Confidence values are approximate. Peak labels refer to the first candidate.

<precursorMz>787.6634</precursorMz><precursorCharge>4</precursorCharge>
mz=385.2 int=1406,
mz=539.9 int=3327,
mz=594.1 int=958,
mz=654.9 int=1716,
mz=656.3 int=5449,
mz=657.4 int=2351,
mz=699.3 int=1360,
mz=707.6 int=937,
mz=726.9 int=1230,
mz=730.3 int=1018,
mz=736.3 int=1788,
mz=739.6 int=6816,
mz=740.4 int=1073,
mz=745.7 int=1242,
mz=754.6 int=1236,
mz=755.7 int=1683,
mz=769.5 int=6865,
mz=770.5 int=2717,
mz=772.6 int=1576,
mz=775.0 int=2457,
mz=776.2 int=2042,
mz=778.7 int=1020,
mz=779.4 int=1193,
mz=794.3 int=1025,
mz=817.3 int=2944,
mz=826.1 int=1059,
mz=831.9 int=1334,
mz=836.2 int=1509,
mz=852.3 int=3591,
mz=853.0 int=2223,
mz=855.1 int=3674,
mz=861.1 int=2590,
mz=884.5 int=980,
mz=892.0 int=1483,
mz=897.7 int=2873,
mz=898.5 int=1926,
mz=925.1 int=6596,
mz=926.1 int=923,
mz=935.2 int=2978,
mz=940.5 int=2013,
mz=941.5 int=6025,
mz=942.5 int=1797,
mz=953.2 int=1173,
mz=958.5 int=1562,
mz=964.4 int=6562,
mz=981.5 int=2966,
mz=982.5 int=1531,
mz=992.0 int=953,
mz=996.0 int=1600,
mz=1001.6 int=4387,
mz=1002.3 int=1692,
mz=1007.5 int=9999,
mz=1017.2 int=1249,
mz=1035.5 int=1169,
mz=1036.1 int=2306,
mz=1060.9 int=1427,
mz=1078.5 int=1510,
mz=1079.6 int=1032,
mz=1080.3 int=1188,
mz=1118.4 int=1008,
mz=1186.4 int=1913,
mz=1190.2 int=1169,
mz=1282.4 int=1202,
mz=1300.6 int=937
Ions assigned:
656.3,y5
769.5,y6
884.5,y7
941.5,y8
1078.5,y9
539.9,y9^2
861.1,y15^2
925.1,y16^2
981.5,y17^2
654.9,y17^3
1017.2,y18^2
1060.9,y19^2
707.6,y19^3
745.7,y20^3
817.3,y22^3
855.1,y23^3
964.4,y26^3
1007.5,y27^3
699.3,b6
1186.4,b11
778.7,b14^2
836.2,b15^2
1035.5,b19^2
1190.2,b22^2
739.6,y13^2 or y20-18^3
657.4,y5 iso1
770.5,y6 iso1
942.5,y8 iso1
1079.6,y9 iso1
Call: KEAQELSQNSAIKQDAQSLHGDIPQKQR [confident]
Explained intensity: 60% | Species: Homo sapiens

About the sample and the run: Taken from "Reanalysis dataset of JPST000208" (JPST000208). Organism(s): Homo sapiens. Sample conditions: material: cultured cells; health: colorectal cancer; mixed cell lines: SW480 (non-metastatic) and SW620 (metastatic). Protease for the digest: trypsin. Mass spectrometer used: LTQ Orbitrap Velos. Low-resolution MS/MS; allow 0.5 m/z on fragment masses.